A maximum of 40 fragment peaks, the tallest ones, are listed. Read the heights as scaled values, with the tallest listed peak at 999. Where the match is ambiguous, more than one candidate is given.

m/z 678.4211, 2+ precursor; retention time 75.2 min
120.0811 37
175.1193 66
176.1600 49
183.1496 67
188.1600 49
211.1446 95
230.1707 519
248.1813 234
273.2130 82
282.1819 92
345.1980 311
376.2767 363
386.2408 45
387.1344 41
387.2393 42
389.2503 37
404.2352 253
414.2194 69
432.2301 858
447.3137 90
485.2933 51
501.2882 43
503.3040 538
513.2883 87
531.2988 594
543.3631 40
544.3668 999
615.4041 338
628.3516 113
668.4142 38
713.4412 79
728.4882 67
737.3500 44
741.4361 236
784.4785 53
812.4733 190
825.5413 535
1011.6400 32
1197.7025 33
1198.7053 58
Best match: [+229.1629]-DSVPLAPAK[+229.1629]
Confidence in the match: secure, 99%
PTMs: a TMT 6/10/11-plex tag on the N-terminus and a TMT 6/10/11-plex tag on K9
Molecular formula: C56[13C]8H108N12[15N]2O17
Calculated monoisotopic mass: 1354.8226 Da
Error: +3.7 ppm
Intensity explained: 87%
Backbone bonds with an ion: 8 of 8
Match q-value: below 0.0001
Protein match: Microtubule-associated protein 6 (Map6, Q7TSJ2)
Location: 676-684
Observed mass: 1354.828 Da
Order taken from the database: none
Interpreted peaks:
120.0811 37 ?
175.1193 66 ?
176.1600 49 ?
183.1496 67 internal PL-CO
188.1600 49 ?
211.1446 95 internal PL
230.1707 519 cleaved tag
248.1813 234 ?
273.2130 82 ?
282.1819 92 internal PLA
345.1980 311 b1
376.2767 363 y1
386.2408 45 ?
387.1344 41 ?
387.2393 42 ?
389.2503 37 ?
404.2352 253 a2
414.2194 69 b2-H2O
432.2301 858 b2
447.3137 90 y2
485.2933 51 ?
501.2882 43 ?
503.3040 538 a3
513.2883 87 b3-H2O
531.2988 594 b3
543.3631 40 ?
544.3668 999 y3
615.4041 338 y4
628.3516 113 b4
668.4142 38 ?
713.4412 79 a5
728.4882 67 y5
737.3500 44 ?
741.4361 236 b5
784.4785 53 a6
812.4733 190 b6
825.5413 535 y6
1011.6400 32 y8
1197.7025 33 ?
1198.7053 58 ?

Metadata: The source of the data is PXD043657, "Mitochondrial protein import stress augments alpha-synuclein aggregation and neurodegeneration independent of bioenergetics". Sample organism: Mus musculus. Sample conditions: material: spinal cord, Triton X-100 insoluble fraction; extract: 0.5% Triton X-100 insoluble fraction. For digestion, trypsin was used. Instrument for these spectra: Orbitrap Fusion Lumos.